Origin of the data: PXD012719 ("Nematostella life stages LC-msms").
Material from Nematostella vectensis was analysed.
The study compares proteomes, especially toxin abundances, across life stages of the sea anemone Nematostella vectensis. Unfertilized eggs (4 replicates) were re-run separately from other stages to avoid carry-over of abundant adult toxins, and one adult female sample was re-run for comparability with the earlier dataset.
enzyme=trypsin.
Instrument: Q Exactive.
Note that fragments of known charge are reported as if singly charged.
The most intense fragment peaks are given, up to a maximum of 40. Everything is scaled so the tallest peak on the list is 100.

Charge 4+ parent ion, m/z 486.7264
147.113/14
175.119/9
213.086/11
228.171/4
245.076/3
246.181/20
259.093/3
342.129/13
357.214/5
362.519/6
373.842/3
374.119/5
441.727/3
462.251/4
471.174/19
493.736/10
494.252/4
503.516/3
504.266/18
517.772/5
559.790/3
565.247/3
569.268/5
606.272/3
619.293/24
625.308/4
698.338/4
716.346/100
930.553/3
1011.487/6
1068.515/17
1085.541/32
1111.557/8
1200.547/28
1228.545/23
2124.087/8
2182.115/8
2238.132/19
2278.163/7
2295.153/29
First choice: VKEHMKEEGC[Carbamidomethyl]PDEEVK (99%)
Modified residues: carbamidomethylation on C10 | Molecular formula: C80H130N22O30S2 | Calculated mass: 1942.8765 Da | Precursor error: +0.0 ppm | Explained intensity: 65% | Bond coverage: 11 of 15 | Species: Nematostella vectensis | Precursor neutral mass: 1942.876 Da | Order taken from the database: V1-K2, H4-M5, K6-E7
Matched peaks: 147.11 y1; 213.09 internal PD; 228.17 b2; 245.08 internal DE; 246.18 y2; 259.09 internal EE; 342.13 internal PDE; 357.21 b3; 374.12 internal DEE; 441.73 b7++; 471.17 internal PDEE; 504.27 y4; 619.29 y5; 625.31 b5; 698.34 y6-H2O; 716.35 y6; 1011.49 b8; 1068.52 b9; 1200.55 a10; 1228.55 b10